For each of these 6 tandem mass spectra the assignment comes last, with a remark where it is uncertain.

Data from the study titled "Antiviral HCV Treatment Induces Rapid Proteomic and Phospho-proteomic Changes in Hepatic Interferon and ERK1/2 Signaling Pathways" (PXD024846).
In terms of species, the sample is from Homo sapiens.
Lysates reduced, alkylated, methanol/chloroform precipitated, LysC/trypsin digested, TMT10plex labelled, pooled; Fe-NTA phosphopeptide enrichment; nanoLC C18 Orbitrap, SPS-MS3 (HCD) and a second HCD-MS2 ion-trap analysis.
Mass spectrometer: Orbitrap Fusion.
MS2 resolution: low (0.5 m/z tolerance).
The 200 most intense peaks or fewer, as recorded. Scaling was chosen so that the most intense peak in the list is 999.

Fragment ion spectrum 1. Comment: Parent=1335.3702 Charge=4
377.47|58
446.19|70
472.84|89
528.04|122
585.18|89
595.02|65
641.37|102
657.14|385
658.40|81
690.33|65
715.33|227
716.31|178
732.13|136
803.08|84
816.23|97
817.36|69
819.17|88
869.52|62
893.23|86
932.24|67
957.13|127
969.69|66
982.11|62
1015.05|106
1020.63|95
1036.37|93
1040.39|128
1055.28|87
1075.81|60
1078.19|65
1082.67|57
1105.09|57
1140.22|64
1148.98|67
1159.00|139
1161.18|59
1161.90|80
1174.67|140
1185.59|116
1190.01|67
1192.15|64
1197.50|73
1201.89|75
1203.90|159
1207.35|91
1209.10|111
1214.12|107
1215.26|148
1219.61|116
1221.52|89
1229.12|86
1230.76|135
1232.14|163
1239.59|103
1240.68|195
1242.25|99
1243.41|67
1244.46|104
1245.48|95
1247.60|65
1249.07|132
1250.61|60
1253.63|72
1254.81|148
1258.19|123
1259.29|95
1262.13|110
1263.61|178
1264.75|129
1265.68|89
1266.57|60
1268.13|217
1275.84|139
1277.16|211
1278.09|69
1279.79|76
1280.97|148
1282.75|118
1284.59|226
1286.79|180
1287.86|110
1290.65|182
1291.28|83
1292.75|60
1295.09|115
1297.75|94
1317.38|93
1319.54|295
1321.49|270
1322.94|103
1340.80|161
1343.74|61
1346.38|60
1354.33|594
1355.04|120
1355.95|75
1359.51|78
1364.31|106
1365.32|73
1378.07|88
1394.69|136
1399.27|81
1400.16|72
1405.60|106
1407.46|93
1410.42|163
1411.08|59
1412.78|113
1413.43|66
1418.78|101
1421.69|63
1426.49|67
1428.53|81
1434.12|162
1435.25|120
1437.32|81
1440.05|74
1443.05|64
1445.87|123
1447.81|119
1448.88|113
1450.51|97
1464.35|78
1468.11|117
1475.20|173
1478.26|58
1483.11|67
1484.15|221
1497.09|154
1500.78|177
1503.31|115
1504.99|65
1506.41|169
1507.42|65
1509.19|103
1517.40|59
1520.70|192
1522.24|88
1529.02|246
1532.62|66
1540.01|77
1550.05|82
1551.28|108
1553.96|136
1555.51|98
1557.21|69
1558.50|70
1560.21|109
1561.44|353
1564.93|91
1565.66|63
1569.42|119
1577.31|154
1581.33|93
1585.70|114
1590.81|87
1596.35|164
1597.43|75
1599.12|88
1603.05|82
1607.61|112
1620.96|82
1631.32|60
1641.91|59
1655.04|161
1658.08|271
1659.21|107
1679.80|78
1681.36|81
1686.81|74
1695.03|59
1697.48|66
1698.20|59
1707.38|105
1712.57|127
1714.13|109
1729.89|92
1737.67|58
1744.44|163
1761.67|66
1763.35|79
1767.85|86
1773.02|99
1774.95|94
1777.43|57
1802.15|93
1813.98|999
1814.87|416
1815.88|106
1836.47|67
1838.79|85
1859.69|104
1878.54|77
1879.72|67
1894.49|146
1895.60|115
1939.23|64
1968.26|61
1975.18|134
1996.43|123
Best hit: no confident match

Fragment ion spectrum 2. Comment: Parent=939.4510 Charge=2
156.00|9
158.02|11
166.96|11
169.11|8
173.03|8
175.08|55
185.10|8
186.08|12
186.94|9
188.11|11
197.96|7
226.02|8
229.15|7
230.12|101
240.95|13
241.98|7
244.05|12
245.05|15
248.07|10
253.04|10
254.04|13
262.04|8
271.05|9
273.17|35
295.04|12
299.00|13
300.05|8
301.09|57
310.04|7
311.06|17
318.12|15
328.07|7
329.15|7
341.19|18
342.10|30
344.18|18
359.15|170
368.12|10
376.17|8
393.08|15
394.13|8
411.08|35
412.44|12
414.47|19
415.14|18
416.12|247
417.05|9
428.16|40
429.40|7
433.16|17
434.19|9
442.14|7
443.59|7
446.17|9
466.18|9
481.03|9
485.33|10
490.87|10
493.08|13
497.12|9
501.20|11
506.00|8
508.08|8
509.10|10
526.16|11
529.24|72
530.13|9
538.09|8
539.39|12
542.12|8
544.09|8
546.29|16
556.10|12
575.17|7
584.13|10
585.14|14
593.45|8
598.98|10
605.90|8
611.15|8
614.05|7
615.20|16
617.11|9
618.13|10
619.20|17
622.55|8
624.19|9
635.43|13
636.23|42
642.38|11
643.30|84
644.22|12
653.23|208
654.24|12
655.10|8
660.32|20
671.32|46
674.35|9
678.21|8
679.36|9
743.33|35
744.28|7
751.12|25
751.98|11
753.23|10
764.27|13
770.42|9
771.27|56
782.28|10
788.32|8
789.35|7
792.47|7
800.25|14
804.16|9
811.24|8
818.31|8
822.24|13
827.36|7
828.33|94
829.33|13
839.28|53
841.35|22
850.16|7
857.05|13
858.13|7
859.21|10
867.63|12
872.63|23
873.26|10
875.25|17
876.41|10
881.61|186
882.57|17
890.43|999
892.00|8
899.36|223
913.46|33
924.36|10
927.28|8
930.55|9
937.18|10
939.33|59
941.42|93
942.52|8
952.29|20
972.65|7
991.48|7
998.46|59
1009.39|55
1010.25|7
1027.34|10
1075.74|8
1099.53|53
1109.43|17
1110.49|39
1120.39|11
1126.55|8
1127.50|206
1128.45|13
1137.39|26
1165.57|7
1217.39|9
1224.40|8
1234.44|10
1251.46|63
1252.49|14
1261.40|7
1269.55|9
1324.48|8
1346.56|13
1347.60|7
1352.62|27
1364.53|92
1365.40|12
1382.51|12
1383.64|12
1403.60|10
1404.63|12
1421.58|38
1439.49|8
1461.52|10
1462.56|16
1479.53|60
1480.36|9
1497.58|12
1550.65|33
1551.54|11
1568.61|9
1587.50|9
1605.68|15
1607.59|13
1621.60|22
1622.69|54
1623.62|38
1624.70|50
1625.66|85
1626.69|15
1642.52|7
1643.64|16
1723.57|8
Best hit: [TMT6plex]-ADLNQGIGEPQS[Phospho]PSR
Confidence: confident
Alternative assignments: none
Modified residues: a TMT 6/10/11-plex tag on the N-terminus and phosphorylation on S12; Calculated monoisotopic mass: 1876.8883 Da; Intensity explained: 55%; Protein match: EF-hand domain-containing protein D2 (EFHD2, Q96C19)
Matched peaks: 890.43 precursor-H3PO4 2+, 416.12 b2, 653.23 y6-H3PO4, 1127.50 b9, 359.15 y3, 828.33 b6, 1364.53 y13-H3PO4, 643.30 b4, 529.24 b3, 1251.46 y12-H3PO4, 1479.53 y14-H3PO4, 998.46 b8, 301.09 b1, 771.27 b5, 1009.39 y10-H3PO4, 175.08 y1, 839.28 y8-H3PO4, 1099.53 a9, 636.23 y5-H2O, 428.16 y4-H3PO4, 1110.49 b9-NH3, 1421.58 b12-H3PO4, 273.17 a1, 743.33 a5, 913.46 a7, 342.10 y3-NH3, 1352.62 b11, 1137.39 y11-H3PO4, 751.12 y6, 952.29 y9-H3PO4, 1252.49 y12-H3PO4 isotope, 829.33 b6 isotope, 1128.45 b9 isotope, 1365.40 y13-H3PO4 isotope, 644.22 b4 isotope, 751.98 y6 isotope, 417.05 b2 isotope, 530.13 b3 isotope, 1480.36 y14-H3PO4 isotope, 1010.25 y10-H3PO4 isotope

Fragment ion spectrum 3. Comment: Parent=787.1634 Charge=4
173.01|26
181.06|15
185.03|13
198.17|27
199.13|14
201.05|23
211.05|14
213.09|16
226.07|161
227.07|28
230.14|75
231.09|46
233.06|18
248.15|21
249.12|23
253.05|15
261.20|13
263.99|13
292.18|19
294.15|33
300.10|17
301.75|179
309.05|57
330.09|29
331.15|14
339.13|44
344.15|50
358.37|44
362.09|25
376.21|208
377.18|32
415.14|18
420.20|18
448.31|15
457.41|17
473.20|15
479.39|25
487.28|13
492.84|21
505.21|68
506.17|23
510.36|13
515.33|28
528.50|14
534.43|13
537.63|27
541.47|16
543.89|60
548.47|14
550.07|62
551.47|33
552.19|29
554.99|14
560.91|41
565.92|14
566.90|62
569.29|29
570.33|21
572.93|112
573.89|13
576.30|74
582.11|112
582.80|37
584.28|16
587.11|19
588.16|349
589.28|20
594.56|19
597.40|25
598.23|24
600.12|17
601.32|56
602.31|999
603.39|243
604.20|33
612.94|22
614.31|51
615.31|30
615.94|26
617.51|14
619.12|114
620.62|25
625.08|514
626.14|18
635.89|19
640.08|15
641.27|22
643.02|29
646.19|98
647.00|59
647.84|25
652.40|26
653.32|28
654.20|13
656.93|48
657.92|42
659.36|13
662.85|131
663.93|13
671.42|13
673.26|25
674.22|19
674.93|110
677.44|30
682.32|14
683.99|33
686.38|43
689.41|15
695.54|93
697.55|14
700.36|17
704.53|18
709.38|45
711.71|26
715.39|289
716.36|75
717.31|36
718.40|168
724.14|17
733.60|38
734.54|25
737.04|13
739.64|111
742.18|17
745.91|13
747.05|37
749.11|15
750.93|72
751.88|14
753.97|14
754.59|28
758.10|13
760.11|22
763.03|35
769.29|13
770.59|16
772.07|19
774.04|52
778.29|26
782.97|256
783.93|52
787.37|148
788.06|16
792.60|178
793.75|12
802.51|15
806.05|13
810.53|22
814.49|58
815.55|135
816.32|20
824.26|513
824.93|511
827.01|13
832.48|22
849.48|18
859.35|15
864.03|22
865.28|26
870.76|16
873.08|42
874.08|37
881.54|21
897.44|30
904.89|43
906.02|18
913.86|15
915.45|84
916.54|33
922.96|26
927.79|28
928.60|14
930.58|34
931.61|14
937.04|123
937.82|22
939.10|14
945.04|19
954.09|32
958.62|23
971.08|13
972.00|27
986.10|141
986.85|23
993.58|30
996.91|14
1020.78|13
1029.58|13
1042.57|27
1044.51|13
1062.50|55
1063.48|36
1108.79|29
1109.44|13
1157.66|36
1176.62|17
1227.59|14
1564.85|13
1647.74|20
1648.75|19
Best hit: [TMT6plex]-K[TMT6plex]IEEAM[Oxidation]DGSET[Phospho]PQLFTVLPEK[TMT6plex]
Confidence: leaning
Alternative assignments: [TMT6plex]-K[TMT6plex]IEEAM[Oxidation]DGS[Phospho]ETPQLFTVLPEK[TMT6plex], doubtful
Protein match: Splicing factor 3B subunit 2 (SF3B2, Q13435)
Matched peaks (top candidate): 602.31 y3, 824.26 b11-H3PO4 2+, 715.39 y4, 603.39 y3 isotope, 376.21 y1, 301.75 y3 2+, 718.40 b9 2+, 986.10 b13 2+, 937.04 b13-H3PO4 2+, 674.93 b8 2+, 646.19 b7 2+, 915.45 y6, 716.36 y4 isotope, 505.21 y2, 814.49 y5, 1062.50 y7, 873.08 b12-H3PO4 2+, 1063.48 y7 isotope, 916.54 y6 isotope, 377.18 y1 isotope, 993.58 b14-H3PO4 2+, 1042.57 b14 2+, 958.62 b4, 506.17 y2 isotope

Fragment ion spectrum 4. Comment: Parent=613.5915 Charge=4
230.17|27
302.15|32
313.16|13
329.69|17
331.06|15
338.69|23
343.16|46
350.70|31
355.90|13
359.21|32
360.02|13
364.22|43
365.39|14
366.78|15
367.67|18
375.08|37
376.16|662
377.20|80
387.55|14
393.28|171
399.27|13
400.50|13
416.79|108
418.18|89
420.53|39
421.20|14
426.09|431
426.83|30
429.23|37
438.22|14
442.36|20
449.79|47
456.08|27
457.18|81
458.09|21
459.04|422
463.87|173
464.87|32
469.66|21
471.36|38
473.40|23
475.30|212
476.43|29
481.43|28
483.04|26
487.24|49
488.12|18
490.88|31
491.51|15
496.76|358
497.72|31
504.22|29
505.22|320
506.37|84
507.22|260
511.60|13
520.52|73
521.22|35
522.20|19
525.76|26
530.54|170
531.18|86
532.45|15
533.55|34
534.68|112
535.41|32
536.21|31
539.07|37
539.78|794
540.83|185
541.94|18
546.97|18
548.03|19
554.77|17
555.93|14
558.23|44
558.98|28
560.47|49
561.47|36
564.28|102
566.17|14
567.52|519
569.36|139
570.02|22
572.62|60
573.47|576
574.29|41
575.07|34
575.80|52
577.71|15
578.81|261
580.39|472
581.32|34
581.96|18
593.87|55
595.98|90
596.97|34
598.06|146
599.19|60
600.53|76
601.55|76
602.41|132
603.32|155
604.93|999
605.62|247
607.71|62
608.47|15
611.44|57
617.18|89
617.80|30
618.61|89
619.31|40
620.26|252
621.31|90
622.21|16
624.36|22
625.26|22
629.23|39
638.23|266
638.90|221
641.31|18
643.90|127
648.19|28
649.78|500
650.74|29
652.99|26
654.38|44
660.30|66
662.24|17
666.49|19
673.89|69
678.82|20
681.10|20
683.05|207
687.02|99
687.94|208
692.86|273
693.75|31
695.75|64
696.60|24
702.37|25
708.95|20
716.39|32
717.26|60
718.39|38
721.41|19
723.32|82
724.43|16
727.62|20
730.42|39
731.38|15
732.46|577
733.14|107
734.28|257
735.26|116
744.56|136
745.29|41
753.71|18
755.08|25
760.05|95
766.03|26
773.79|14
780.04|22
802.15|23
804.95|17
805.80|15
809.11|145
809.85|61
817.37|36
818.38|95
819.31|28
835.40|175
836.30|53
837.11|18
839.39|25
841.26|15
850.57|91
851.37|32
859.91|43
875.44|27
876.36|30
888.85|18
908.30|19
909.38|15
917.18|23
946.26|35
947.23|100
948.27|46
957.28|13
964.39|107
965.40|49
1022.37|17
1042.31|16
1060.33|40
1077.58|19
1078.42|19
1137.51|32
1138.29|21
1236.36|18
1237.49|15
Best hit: [TMT6plex]-K[TMT6plex]AS[Phospho]LSLHVLETNDEK[TMT6plex]
Confidence: tentative
Alternative assignments: [TMT6plex]-K[TMT6plex]ASLS[Phospho]LHVLETNDEK[TMT6plex], tentative
Protein match: Solute carrier organic anion transporter family member 1B1 (SLCO1B1, Q9Y6L6)
Matched peaks (top candidate): 539.78 y7 2+ or b10 3+, 376.16 y1, 573.47 b11 3+, 649.78 b13 3+, 426.09 b7 3+, 459.04 b8 3+, 496.76 b9 3+, 505.22 y2, 692.86 b14 3+, 638.23 b7 2+, 734.28 y4, 620.26 y3, 687.94 b8 2+, 835.40 y5, 809.11 b10 2+, 744.56 b9 2+, 735.26 y4 isotope, 964.39 y6, 760.05 b10-H3PO4 2+, 850.57 b11-H2O 2+, 621.31 y3 isotope, 418.18 y5 2+, 506.37 y2 isotope, 377.20 y1 isotope, 836.30 y5 isotope, 487.24 y2-H2O, 965.40 y6 isotope, 817.37 y5-H2O, 488.12 y2-H2O isotope

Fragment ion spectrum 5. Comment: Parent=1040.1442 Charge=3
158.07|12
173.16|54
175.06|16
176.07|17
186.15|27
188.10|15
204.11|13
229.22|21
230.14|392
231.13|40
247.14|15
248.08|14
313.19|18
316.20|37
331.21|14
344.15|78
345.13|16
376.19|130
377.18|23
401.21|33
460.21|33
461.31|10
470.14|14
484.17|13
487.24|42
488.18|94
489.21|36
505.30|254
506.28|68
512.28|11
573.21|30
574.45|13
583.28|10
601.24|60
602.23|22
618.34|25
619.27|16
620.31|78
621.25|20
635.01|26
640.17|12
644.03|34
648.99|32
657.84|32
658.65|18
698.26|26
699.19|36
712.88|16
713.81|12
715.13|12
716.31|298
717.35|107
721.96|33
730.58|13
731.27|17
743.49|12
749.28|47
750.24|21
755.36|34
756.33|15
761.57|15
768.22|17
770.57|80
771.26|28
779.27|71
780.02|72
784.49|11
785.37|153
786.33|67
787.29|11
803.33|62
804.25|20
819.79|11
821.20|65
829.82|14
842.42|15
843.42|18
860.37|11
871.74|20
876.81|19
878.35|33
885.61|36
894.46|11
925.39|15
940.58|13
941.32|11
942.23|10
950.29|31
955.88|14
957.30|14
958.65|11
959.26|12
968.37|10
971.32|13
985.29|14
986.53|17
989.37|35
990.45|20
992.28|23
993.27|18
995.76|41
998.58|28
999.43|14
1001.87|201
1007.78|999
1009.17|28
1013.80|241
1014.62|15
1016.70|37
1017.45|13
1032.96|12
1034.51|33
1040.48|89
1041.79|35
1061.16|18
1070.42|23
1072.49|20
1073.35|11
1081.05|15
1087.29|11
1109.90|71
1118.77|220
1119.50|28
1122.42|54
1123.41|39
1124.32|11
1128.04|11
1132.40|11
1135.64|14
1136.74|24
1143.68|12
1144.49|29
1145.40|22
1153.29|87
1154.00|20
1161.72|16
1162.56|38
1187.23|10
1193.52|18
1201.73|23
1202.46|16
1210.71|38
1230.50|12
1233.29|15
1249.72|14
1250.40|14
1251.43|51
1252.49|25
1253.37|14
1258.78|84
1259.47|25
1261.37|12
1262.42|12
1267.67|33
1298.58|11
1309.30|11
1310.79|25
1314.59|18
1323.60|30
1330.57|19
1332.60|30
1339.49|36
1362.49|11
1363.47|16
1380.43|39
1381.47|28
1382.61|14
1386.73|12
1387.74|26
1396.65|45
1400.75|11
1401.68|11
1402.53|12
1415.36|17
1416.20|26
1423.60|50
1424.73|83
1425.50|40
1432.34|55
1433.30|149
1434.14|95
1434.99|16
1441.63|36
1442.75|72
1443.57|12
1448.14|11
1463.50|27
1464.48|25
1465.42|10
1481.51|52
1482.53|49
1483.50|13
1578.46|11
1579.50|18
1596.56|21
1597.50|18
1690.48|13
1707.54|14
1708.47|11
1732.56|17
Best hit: [TMT6plex]-NGSLDSPGK[TMT6plex]QDT[Phospho]EEDEEEDEK[TMT6plex]
Confidence: fairly confident
Alternative assignments: [TMT6plex]-NGSLDS[Phospho]PGK[TMT6plex]QDTEEDEEEDEK[TMT6plex], doubtful
Modified residues: a TMT 6/10/11-plex tag on the N-terminus, a TMT 6/10/11-plex tag on K9, phosphorylation on T12 and a TMT 6/10/11-plex tag on K21; Calculated monoisotopic mass: 3117.4119 Da; Intensity explained: 43%; Protein match: Nuclear migration protein nudC (NUDC, Q9Y266)
Matched peaks (top candidate): 1007.78 precursor-H3PO4 3+, 716.31 b5, 505.30 y2, 785.37 b6-H2O, 376.19 y1, 717.35 b5 isotope, 488.18 b3, 1153.29 y16-H3PO4 2+, 1258.78 b19-H3PO4 2+, 1424.73 b10-H2O, 770.57 b11-H2O 2+, 620.31 y3, 344.15 b1, 1442.75 b10, 506.28 y2 isotope, 803.33 b6, 601.24 b4, 1122.42 y7, 1251.43 y8, 749.28 y4, 487.24 y2-H2O, 1123.41 y7 isotope, 316.20 a1, 489.21 b3 isotope, 885.61 b13-H3PO4 2+, 989.37 y6-H2O, 460.21 a3, 878.35 y5, 401.21 b2, 657.84 b9 2+, 1463.50 y10-H3PO4, 1259.47 y17 2+, 1464.48 y10-H3PO4 isotope, 1252.49 y8 isotope, 1136.74 b17-H3PO4 2+, 377.18 y1 isotope, 750.24 y4 isotope, 804.25 b6 isotope, 990.45 y6-H2O isotope, 621.25 y3 isotope, 1443.57 b10 isotope

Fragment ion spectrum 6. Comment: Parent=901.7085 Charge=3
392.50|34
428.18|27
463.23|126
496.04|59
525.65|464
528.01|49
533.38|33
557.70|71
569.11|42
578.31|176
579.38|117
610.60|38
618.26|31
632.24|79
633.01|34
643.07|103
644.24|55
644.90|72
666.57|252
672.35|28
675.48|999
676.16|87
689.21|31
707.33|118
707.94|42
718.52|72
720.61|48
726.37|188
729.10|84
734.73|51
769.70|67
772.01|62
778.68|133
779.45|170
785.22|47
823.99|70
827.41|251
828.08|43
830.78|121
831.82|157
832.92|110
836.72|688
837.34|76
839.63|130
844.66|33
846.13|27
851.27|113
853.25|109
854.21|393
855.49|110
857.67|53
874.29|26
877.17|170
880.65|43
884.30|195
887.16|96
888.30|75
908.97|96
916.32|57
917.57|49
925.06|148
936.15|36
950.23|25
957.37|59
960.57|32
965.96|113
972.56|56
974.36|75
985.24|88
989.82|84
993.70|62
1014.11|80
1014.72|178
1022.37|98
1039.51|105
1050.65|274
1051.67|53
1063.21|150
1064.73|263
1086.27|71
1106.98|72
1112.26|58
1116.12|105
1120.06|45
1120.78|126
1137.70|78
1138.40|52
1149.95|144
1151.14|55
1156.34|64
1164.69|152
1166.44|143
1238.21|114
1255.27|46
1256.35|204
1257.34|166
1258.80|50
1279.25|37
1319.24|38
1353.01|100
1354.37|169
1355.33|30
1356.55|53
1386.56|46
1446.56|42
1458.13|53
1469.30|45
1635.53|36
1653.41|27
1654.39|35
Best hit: [TMT6plex]-GSGSGGS[Phospho]GS[Phospho]DSEPDSPVFEDSK[TMT6plex]
Confidence: doubtful
Alternative assignments: [TMT6plex]-GSGSGGS[Phospho]GSDS[Phospho]EPDSPVFEDSK[TMT6plex], doubtful; [TMT6plex]-GSGS[Phospho]GGS[Phospho]GSDSEPDSPVFEDSK[TMT6plex], doubtful; [TMT6plex]-GS[Phospho]GSGGS[Phospho]GSDSEPDSPVFEDSK[TMT6plex], doubtful
Matched peaks (top candidate): 675.48 y10 2+, 525.65 y7 2+, 854.21 y5, 1050.65 y7, 1064.73 y17 2+, 827.41 b15 2+, 1256.35 b12-H3PO4, 726.37 b13 2+, 1014.72 b19-H3PO4 2+, 578.31 y3, 1354.37 b12, 1257.34 b12-H3PO4 isotope, 1164.69 b21 2+, 1063.21 b19 2+, 778.68 b15-H3PO4 2+, 1120.78 b20 2+, 463.23 y2, 707.33 y4, 989.82 b18-H2O 2+, 632.24 b6, 1137.70 y8, 837.34 y5-NH3, 1051.67 y7 isotope, 1138.40 b10, 734.73 b14-H3PO4 2+, 1635.53 b15-H2O, 1654.39 b15 isotope, 1355.33 b12 isotope, 1653.41 b15